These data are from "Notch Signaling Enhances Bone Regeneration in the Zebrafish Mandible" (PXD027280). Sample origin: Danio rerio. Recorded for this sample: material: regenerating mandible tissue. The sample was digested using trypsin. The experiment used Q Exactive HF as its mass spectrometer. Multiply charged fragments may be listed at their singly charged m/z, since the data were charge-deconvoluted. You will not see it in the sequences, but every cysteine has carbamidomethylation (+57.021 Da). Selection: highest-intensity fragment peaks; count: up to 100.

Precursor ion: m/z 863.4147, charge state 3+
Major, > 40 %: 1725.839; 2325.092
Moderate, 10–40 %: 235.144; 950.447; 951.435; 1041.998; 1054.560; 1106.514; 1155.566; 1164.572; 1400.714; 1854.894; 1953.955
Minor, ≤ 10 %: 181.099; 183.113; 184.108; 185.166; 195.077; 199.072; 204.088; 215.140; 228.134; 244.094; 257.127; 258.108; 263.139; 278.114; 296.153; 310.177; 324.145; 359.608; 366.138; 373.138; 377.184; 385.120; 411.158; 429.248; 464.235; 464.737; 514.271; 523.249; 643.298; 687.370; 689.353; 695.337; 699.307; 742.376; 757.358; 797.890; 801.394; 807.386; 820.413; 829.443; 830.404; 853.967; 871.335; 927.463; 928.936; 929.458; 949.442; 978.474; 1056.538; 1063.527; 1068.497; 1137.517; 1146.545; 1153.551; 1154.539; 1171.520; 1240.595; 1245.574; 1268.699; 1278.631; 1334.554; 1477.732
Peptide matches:
  VYNEEVELEGRDPQQDYTLYK | 90%
PTMs: none
Monoisotopic mass: 2587.2078 Da
Explained intensity: 49%
Cleavages seen: 10 of 20
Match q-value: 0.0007
Protein's organism: Danio rerio
Order taken from the database: V1-Y2, L8-E9, G10-D12, P13-D16, Y17-L19, Y20-K21
Peak identities: y14 at 1725.839 | y15 at 1854.894 | y16 at 1953.955 | a2 at 235.144 | y9 at 1155.566 | y17^2 at 1041.998 | y18^2 at 1106.514 | b16^2 at 951.435 | y2 at 310.177 | b2 at 263.139 | NE internal at 244.094 | NEE internal at 373.138 | y19-18^2 at 1154.539 | TL internal at 215.140 | y5 at 687.370 | b13-17^2 at 757.358 | YN internal at 278.114 | b3 at 377.184 | y13-18^2 at 797.890 | y12^2 at 742.376 | QQ internal at 257.127